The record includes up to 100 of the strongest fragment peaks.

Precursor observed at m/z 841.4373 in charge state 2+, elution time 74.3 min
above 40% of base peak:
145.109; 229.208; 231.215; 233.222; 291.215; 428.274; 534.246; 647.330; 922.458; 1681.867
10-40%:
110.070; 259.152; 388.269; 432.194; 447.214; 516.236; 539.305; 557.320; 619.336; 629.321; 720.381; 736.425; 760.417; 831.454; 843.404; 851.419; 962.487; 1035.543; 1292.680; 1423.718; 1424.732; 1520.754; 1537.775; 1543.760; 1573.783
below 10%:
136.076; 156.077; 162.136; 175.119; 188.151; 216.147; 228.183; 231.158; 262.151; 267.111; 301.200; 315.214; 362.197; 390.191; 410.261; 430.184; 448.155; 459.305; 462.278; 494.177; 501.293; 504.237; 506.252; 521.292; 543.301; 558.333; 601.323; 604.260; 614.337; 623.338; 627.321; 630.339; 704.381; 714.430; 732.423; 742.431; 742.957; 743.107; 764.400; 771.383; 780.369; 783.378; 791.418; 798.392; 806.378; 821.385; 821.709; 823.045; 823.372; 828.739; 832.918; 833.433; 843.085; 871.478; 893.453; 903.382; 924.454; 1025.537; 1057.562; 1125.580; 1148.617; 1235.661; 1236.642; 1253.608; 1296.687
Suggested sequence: (+144.10)-NMGSLIAMYEHK(+144.10)
Certainty: 0.99
Modified residues: an iTRAQ 4-plex tag on the N-terminus and an iTRAQ 4-plex tag on K12 | Formula: C68[13C]6H120N18[15N]2O20S2 | Calculated mass: 1680.8571 Da | Precursor error: +1.7 ppm | Intensity explained: 58% | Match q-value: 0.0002 | Protein match: Glucose-6-phosphate isomerase 1 (pgi1, Q5F8P8) | Protein positions: 479-490 | Neutral mass: 1680.860 Da | Stretches of unproven order: none
Explained peaks: 291.22 is y1 +K(+144.10) | 428.27 is y2 +H | 557.32 is y3 +E | 720.38 is y4 +Y | 851.42 is y5 +M | 922.46 is y6 +A | 1035.54 is y7 +I | 1148.62 is y8 +L | 1235.66 is y9 +S | 1292.68 is y10 +G | 1423.72 is y11 +M | 259.15 is b1 +(+144.10)-N | 390.19 is b2 +M | 447.21 is b3 +G | 534.25 is b4 +S | 647.33 is b5 +L | 760.42 is b6 +I | 831.45 is b7 +A | 962.49 is b8 +M | 410.26 is y2-H2O | 539.31 is y3-H2O | 430.18 is b3-NH3 | 516.24 is b4-H2O | 629.32 is b5-H2O | 231.16 is a1 | 362.20 is a2 | 506.25 is a4 | 619.34 is a5 | 732.42 is a6 | 832.92 is prec-NH3²⁺ | 1681.87 is prec | 267.11 is internal EH | 110.07 is Imm-H | 136.08 is Imm-Y | 145.11 is tag ion

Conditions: The origin of the sample is Neisseria gonorrhoeae. Sample conditions: material: cells; medium: GC agar; time: 20 h growth; extract: whole-cell lysate, tryptic peptides; itraq channels: reference strain ATCC 49226 (114) and three cephalosporin-resistant clinical isolates (115, 116, 117). The digestion used trypsin. Data acquired on Q Exactive.